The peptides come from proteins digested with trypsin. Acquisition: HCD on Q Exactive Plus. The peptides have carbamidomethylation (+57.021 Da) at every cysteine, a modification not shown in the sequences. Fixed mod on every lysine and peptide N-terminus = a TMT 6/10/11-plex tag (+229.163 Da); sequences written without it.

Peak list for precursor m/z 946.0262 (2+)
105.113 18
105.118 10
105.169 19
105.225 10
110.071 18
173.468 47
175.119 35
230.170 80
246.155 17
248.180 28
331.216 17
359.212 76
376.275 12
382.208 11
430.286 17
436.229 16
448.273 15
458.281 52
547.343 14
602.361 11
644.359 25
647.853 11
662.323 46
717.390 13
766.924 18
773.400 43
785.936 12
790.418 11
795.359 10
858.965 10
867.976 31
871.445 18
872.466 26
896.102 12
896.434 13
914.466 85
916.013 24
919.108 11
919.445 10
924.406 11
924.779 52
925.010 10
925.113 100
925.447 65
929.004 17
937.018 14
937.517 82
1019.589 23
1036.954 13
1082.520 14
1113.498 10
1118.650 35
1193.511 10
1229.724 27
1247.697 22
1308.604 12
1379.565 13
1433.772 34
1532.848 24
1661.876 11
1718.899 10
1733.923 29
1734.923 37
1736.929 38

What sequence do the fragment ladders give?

Neutral mass 1890.038 Da (precursor m/z 946.0262, 2+).

For the y series, read from the C-terminus and start from water plus a proton (19.018):
y1 175.119: +156.101 = R
y3 436.229: +261.110 = a gap that could be F + N
y5 662.323: +226.094 = a gap that could be E + P
y6 1019.589: +357.266 = K(+229.16)
y7 1118.650: +99.061 = V
y8 1247.697: +129.047 = E
y9 1433.772: +186.075 = W
y10 1532.848: +99.076 = V
Between the last y ion and the whole peptide (MH+): 358.20 = E with the terminal +229.16

b ions in order from the N-terminus, measured from a proton (1.007):
b1 359.212: +358.205 = E with the terminal +229.16
b2 458.281: +99.069 = V
b3 644.359: +186.078 = W
b4 773.400: +129.041 = E
b5 872.466: +99.066 = V
b6 1229.724: +357.258 = K(+229.16)

Result: EVWEVK<gap 226.094><gap 261.110>R, incomplete where a mass is shown.

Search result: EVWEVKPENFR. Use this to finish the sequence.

PE weighs 226.095, for the gap of 226.094.
NF weighs 261.111, for the gap of 261.110.
Whole peptide: calculated 1890.041 Da, measured 1890.038.

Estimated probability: 99%
Ion assignments: 175.119 = y1; 436.229 = y3; 662.323 = y5; 1019.589 = y6; 1118.650 = y7; 1247.697 = y8; 1433.772 = y9; 717.390 = y9²⁺; 1532.848 = y10; 766.924 = y10²⁺; 359.212 = b1; 458.281 = b2; 644.359 = b3; 773.400 = b4; 872.466 = b5; 1229.724 = b6; 858.965 = b10²⁺; 331.216 = a1; 430.286 = a2; 937.018 = precursor-H2O²⁺; 937.517 = precursor-NH3²⁺; 230.170 = tag ion